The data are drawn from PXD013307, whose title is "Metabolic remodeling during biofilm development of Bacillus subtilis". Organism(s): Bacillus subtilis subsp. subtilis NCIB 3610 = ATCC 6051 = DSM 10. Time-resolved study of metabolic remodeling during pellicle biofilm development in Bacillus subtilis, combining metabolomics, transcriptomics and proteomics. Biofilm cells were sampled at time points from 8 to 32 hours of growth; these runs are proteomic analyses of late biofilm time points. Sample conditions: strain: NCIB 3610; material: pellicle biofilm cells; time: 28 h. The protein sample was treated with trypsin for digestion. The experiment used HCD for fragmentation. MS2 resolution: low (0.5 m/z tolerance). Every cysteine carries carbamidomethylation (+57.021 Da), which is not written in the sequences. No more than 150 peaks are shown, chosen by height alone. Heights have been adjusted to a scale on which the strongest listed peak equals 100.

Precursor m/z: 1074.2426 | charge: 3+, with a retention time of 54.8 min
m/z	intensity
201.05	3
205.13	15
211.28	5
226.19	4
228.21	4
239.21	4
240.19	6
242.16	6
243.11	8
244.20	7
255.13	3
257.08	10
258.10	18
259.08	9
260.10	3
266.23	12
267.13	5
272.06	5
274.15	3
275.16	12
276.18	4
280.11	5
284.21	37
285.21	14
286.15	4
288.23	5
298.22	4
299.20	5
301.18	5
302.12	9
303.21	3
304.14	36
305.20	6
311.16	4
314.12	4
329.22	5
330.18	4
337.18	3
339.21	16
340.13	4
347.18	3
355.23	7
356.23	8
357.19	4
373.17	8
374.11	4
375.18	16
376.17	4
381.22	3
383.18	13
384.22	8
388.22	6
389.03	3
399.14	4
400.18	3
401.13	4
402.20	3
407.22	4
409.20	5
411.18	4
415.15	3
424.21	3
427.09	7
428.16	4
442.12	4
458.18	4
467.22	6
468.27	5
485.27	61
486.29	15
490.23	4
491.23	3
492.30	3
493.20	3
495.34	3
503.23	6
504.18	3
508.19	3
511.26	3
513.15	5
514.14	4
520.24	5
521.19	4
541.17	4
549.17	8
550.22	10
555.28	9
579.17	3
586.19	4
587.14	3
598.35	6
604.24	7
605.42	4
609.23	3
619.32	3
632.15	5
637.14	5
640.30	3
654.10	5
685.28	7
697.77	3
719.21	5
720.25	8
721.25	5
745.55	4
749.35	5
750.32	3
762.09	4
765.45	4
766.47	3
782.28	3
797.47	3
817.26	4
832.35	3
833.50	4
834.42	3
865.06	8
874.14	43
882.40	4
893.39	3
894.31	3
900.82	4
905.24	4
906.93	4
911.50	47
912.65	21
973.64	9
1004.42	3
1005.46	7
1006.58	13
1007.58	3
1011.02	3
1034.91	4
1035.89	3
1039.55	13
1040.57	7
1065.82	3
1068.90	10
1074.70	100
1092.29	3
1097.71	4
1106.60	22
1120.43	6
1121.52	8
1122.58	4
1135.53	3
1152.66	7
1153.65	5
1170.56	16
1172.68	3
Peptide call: GFVAQTYDKPTVLCFVNQLKPESLPLQK (prob. 99%)
Modified residues: only the fixed ones; Formula: C148H234N36O42S; Calculated monoisotopic mass: 3219.7002 Da; Precursor mass error: +1.8 ppm; Cleavages seen: 15 of 27; Neutral mass: 3219.706 Da; Residues whose order the peaks leave open: G1-F2, Y7-D8, P10-Q18, P21-E22, Q27-K28
Explained peaks: 205.13 b2, 258.10 y2-NH3, 275.16 y2, 304.14 b3, 375.18 b4, 376.17 b4 iso1, 388.22 y3, 485.27 y4, 486.29 y4 iso1, 503.23 b5, 598.35 y5, 604.24 b6, 685.28 y6, 749.35 b7-H2O, 882.40 b8, 911.50 y8, 912.65 y8 iso1, 1039.55 y9, 1040.57 y9 iso1, 1106.60 y19++, 1152.66 y10, 1153.65 y10 iso1